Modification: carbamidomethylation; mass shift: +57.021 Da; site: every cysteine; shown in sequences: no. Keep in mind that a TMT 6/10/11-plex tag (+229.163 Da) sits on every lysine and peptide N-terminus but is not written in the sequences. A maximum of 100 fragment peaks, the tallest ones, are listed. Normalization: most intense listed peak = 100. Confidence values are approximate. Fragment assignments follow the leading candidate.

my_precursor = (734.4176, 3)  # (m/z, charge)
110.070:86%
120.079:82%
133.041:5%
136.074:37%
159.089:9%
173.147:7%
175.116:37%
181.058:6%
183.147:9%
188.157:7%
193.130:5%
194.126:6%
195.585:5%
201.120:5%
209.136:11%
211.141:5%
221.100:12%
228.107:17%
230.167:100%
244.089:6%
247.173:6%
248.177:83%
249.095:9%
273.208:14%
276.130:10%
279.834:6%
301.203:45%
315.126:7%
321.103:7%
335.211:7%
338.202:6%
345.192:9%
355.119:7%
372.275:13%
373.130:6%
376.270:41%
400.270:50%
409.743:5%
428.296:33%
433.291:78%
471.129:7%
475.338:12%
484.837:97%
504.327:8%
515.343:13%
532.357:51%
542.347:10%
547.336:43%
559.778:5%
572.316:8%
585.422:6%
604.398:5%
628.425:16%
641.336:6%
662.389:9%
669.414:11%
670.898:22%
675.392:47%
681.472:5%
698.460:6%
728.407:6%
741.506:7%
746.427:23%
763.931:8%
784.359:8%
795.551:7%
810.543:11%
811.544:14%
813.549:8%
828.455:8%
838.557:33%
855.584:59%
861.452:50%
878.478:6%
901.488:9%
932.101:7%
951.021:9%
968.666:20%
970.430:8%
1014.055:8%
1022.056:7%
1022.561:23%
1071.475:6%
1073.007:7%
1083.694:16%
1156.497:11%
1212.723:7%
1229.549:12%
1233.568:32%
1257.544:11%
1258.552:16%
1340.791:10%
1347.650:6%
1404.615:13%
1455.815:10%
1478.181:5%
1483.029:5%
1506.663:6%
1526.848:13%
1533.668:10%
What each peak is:
mz,ion
175.116,y1
855.584,y5
428.296,y5 2+
968.666,y6
484.837,y6 2+
1083.694,y7
542.347,y7 2+
1212.723,y8
1340.791,y9
670.898,y9 2+
1455.815,y10
728.407,y10 2+
1526.848,y11
763.931,y11 2+
901.488,y13 2+
951.021,y14 2+
301.203,b1
400.270,b2
547.336,b3
675.392,b4
746.427,b5
861.452,b6
1233.568,b9
515.343,y2-NH3
628.425,y3-NH3
741.506,y4-NH3
838.557,y5-NH3
662.389,y9-NH3 2+
273.208,a1
372.275,a2
183.147,internal LP-CO
211.141,internal LP
244.089,internal N(+0.98)Q
276.130,internal FQ
315.126,internal QAN(+0.98)
355.119,internal N(+0.98)QE-H2O
373.130,internal N(+0.98)QE
681.472,internal PILK
120.079,F immonium
230.167,tag ion
Putative peptide: AVFQAN(+0.98)QEN(+0.98)LPILKR
Conf.: 99%
Other possibilities: none in contention
Mods: deamidation on N6 and deamidation on N9
Protein match: Sodium/potassium-transporting ATPase subunit alpha-1 (Atp1a1, Q8VDN2)
Residues: 431-445
Measured neutral mass: 2200.231 Da

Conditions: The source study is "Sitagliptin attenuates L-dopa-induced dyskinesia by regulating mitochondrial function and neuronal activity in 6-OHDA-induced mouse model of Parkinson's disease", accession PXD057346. organism=Mus musculus. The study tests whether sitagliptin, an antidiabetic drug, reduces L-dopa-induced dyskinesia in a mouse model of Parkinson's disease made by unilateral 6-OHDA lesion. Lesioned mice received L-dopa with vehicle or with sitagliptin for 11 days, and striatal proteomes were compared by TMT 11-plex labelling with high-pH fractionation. The sample: run type: fraction series; material: striatum; mixed conditions: vehicle + L-dopa and sitagliptin + L-dopa; fraction: fraction 07. For digestion, trypsin was used. Acquisition: HCD on Orbitrap Exploris 240.